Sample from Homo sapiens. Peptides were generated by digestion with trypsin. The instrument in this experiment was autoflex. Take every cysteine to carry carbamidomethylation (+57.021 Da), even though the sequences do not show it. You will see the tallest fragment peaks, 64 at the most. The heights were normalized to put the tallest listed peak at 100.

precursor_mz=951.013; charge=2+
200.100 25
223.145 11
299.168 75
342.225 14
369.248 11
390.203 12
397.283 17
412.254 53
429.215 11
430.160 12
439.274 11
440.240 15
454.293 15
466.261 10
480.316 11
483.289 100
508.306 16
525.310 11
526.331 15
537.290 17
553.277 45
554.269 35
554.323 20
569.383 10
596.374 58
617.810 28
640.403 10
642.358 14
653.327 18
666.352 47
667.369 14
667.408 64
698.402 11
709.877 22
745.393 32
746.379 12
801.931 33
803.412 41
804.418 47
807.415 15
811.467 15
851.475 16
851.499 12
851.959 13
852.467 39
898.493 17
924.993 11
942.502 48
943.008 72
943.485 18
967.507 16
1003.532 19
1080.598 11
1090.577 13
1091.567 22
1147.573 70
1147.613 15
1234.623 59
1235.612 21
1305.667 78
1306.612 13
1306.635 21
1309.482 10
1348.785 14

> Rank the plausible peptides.
AQVLALASGSSIHLYNTR - 99%

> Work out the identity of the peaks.
483.289 b5
1305.667 y12
299.168 b3
943.008 precursor-NH3^2 13C
1147.573 y10
667.408 b7
1234.623 y11
596.374 b6
412.254 b4
942.502 precursor-NH3^2
666.352 y5
804.418 b16-H2O^2
553.277 y4
803.412 y6
801.931 y15^2
745.393 y14^2
617.810 y11^2
200.100 b2
709.877 y13^2
1003.532 y8
653.327 y12^2
898.493 b10
397.283 int(VLAL)
851.475 y16^2
967.507 b11-H2O
811.467 b9
1348.785 b14
1090.577 y9
390.203 y3
1080.598 b12-H2O
369.248 int(LALA)
466.261 b5-NH3

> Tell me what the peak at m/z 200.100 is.
mz=200.100; ion=b2; description=the first 2 residues (AQ), charge 1+

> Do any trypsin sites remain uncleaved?
Count: 0.